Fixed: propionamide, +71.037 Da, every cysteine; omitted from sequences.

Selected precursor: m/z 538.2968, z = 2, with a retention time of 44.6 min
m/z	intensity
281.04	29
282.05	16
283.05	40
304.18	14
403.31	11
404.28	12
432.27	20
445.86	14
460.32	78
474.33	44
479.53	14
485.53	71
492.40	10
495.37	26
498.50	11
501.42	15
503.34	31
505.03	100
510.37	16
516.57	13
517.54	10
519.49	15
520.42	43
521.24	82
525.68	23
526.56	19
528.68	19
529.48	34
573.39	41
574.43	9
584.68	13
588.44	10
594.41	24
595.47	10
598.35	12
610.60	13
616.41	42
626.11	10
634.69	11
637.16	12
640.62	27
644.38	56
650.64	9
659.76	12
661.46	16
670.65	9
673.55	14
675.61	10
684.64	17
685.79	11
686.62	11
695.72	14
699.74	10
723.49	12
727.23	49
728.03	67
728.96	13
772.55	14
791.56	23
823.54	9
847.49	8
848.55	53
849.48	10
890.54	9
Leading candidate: GAVGFALGVER (0.99)
PTMs: none; Molecular formula: C48H78N14O14; Calculated mass: 1074.5822 Da; Intensity explained: 32%; Backbone bonds with an ion: 8 of 10; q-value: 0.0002; Precursor neutral mass: 1074.579 Da
Fragment ions:
281.04	29	?
282.05	16	?
283.05	40	?
304.18	14	y2
403.31	11	y3
404.28	12	?
432.27	20	b5
445.86	14	?
460.32	78	y4
474.33	44	y9²⁺
479.53	14	?
485.53	71	?
492.40	10	?
495.37	26	?
498.50	11	?
501.42	15	?
503.34	31	b6
505.03	100	?
510.37	16	?
516.57	13	?
517.54	10	?
519.49	15	?
520.42	43	?
521.24	82	?
525.68	23	?
526.56	19	?
528.68	19	?
529.48	34	precursor-H2O²⁺
573.39	41	y5
574.43	9	y5 iso1
584.68	13	?
588.44	10	?
594.41	24	?
595.47	10	?
598.35	12	b7-H2O
610.60	13	?
616.41	42	b7
626.11	10	?
634.69	11	?
637.16	12	?
640.62	27	?
644.38	56	y6
650.64	9	?
659.76	12	?
661.46	16	?
670.65	9	?
673.55	14	?
675.61	10	?
684.64	17	?
685.79	11	?
686.62	11	?
695.72	14	?
699.74	10	?
723.49	12	?
727.23	49	?
728.03	67	?
728.96	13	?
772.55	14	b9
791.56	23	y7
823.54	9	?
847.49	8	?
848.55	53	y8
849.48	10	y8 iso1
890.54	9	?

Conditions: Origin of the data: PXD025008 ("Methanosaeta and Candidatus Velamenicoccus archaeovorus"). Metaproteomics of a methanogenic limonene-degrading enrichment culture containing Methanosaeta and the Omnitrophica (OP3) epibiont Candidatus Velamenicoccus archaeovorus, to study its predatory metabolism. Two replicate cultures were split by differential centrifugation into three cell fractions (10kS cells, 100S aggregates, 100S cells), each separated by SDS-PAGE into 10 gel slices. Sample details: run type: fraction series; organism: Methanosaeta and Candidatus Velamenicoccus archaeovorus (enrichment culture); material: cells; medium: methanogenic medium with limonene as carbon source; extract: 10 000 S pellet (10kS cells); fraction: gel slice 02. Digestion protease: trypsin. Instrument: LTQ Orbitrap Velos, CID. The fragment scans are low resolution (about ±0.5 m/z).